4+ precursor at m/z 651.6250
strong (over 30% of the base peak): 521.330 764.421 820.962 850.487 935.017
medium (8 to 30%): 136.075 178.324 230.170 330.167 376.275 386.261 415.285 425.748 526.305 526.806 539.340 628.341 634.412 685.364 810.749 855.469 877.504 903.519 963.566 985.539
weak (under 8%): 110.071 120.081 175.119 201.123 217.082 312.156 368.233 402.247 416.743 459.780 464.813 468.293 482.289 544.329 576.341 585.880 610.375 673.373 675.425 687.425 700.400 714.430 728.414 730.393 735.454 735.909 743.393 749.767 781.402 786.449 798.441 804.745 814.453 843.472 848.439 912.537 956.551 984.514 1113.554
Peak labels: 175.119 [y1 +R]; 402.247 [y3 +NL]; 628.341 [y5 +PE]; 685.364 [y6 +G]; 798.441 [y7 +I]; 855.469 [y8 +G]; 984.514 [y9 +E]; 1113.554 [y10 +E]; 735.909 [y11(2+) +K[TMT6plex]]; 764.421 [y12(2+) +G]; 820.962 [y13(2+) +I]; 877.504 [y14(2+) +I]; 935.017 [y15(2+) +D]; 985.539 [y16(2+) +T]; 521.330 [b2 +YK[TMT6plex]]; 634.412 [b3 +I]; 735.454 [b4 +T]; 368.233 [b4(2+)]; 850.487 [b5 +D]; 425.748 [b5(2+)]; 963.566 [b6 +I]; 482.289 [b6(2+)]; 903.519 [b12(2+)]; 416.743 [b5-18(2+)]; 217.082 [internal TD]; 312.156 [internal ITD-18]; 330.167 [internal ITD]; 415.285 [internal GK[TMT6plex]]; 544.329 [internal GK[TMT6plex]E]; 673.373 [internal GK[TMT6plex]EE]; 687.425 [internal K[TMT6plex]ITD]; 136.075 [imm. Y]; 230.170 [cleaved tag]
Likeliest peptide: YK[TMT6plex]ITDIIGK[TMT6plex]EEGIGPENLR [firm, 99%]
Calculated mass: 2602.4736 Da
Precursor error: -1.0 ppm
Share of listed intensity explained: 74%
Bonds covered: 15 of 18
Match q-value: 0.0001
Taxon: Homo sapiens
Neutral mass: 2602.471 Da

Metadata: The biological source of the sample is Homo sapiens. Recorded for this sample: material: cultured cells. The digesting enzyme was trypsin. Acquired on Orbitrap Fusion Lumos with HCD.